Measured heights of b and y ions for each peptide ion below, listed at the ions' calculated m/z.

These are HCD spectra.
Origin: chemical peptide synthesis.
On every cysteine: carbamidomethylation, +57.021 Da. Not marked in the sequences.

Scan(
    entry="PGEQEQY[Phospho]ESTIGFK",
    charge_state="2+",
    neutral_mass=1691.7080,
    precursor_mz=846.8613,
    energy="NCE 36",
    ions=[(147.113, 68, "y1+"), (155.081, 57, "b2+"), (284.124, 62, "b3+"), (294.181, 32, "y2+"), (351.203, 100, "y3+"), (412.183, 32, "b4+"), (464.287, 26, "y4+"), (541.225, 12, "b5+"), (565.334, 11, "y5+"), (652.366, 23, "y6+"), (781.409, 25, "y7+"), (912.313, 11, "b7+"), (1024.439, 30, "y8+"), (1041.356, 13, "b8+"), (1152.497, 8, "y9+"), (1229.436, 10, "b10+")]
)

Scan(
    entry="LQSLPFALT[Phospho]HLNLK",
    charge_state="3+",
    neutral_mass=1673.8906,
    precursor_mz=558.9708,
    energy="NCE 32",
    ions=[(147.113, 14, "y1+"), (242.150, 32, "b2+"), (260.197, 10, "y2+"), (312.695, 4, "y5++"), (329.182, 16, "b3+"), (374.240, 11, "y3+"), (487.324, 6, "y4+"), (495.263, 6, "y8++"), (617.323, 100, "y10++"), (624.383, 14, "y5+"), (673.865, 6, "y11++"), (717.381, 14, "y12++"), (805.397, 4, "y6+"), (918.481, 5, "y7+"), (989.518, 19, "y8+"), (1233.639, 15, "y10+")]
)

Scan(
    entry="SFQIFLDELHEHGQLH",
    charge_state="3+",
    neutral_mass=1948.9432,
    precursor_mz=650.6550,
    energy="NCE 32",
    ions=[(156.077, 100, "y1+"), (235.108, 39, "b2+"), (269.161, 24, "y2+"), (363.166, 43, "b3+"), (397.219, 4, "y3+"), (429.204, 8, "y7++"), (454.241, 22, "y4+"), (476.250, 6, "b4+"), (485.746, 8, "y8++"), (550.268, 17, "y9++"), (591.300, 21, "y5+"), (607.781, 29, "y10++"), (664.323, 28, "y11++"), (720.342, 13, "y6+"), (737.857, 65, "y12++"), (794.399, 33, "y13++"), (857.401, 21, "y7+"), (858.429, 18, "y14++"), (970.485, 8, "y8+"), (1099.528, 5, "y9+"), (1214.555, 11, "y10+"), (1327.639, 6, "y11+"), (1474.707, 4, "y12+")]
)

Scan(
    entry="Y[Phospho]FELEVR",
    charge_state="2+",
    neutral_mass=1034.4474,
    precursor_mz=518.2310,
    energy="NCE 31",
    ions=[(175.119, 19, "y1+"), (274.187, 37, "y2+"), (391.105, 31, "b2+"), (396.716, 2, "y6++"), (403.230, 34, "y3+"), (516.314, 63, "y4+"), (520.148, 7, "b3+"), (645.357, 100, "y5+"), (792.425, 18, "y6+")]
)

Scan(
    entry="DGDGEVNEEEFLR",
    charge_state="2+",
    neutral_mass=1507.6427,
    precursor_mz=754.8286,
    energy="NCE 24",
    ions=[(173.056, 7, "b2+"), (175.119, 14, "y1+"), (288.083, 15, "b3+"), (288.203, 7, "y2+"), (345.104, 9, "b4+"), (435.271, 13, "y3+"), (474.147, 33, "b5+"), (518.259, 3, "y8++"), (564.314, 13, "y4+"), (573.215, 18, "b6+"), (611.291, 3, "y10++"), (668.804, 4, "y11++"), (687.258, 4, "b7+"), (693.357, 24, "y5+"), (697.315, 2, "y12++"), (816.301, 5, "b8+"), (822.399, 27, "y6+"), (936.442, 100, "y7+"), (945.343, 2, "b9+"), (1035.510, 71, "y8+"), (1074.386, 2, "b10+"), (1164.553, 12, "y9+"), (1221.454, 2, "b11+"), (1221.575, 13, "y10+"), (1334.538, 1, "b12+"), (1336.602, 1, "y11+")]
)